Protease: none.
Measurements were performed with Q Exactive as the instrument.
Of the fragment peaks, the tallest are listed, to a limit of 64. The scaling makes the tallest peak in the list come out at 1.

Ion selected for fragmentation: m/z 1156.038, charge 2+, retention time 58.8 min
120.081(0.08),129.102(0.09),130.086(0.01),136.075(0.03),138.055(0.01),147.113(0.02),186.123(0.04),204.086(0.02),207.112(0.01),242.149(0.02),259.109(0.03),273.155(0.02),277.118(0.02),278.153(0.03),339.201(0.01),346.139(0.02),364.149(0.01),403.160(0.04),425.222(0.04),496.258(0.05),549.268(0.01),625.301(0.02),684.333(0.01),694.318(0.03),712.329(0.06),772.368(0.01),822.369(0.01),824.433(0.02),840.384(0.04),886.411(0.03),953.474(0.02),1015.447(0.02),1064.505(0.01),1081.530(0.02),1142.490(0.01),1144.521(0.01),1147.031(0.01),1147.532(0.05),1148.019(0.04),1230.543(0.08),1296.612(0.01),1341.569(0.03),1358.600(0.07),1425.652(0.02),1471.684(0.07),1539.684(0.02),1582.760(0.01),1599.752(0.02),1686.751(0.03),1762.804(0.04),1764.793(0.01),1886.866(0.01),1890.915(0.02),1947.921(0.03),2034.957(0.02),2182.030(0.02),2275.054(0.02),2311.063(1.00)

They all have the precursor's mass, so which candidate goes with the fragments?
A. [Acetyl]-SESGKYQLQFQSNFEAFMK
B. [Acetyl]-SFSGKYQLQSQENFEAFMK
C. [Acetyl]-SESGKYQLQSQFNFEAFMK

Option B.

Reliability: high
Assignments: imm F = 120.081 | y1-H2O = 129.102 | y1-NH3 = 130.086 | imm Y = 136.075 | y1 = 147.113 | int(GK) = 186.123 | int(QL) = 242.149 | b2-H2O = 259.109 | int(SGK) = 273.155 | b2 = 277.118 | y2 = 278.153 | b3-H2O = 346.139 | b3 = 364.149 | b4-H2O = 403.160 | y3 = 425.222 | y4 = 496.258 | b5 = 549.268 | y5 = 625.301 | a6 = 684.333 | b6-H2O = 694.318 | b6 = 712.329 | y6 = 772.368 | b7-H2O = 822.369 | b7 = 840.384 | y7 = 886.411 | b8 = 953.474 | y8 = 1015.447 | b9-NH3 = 1064.505 | b9 = 1081.530 | prec-H2O++ = 1147.031 | prec-NH3++ = 1147.532 | y10 = 1230.543 | b11 = 1296.612 | y11-NH3 = 1341.569 | y11 = 1358.600 | b12 = 1425.652 | y12 = 1471.684 | y13 = 1599.752 | y14 = 1762.804 | b16 = 1886.866 | y15 = 1890.915 | y16 = 1947.921 | y17 = 2034.957 | y18 = 2182.030 | prec = 2311.063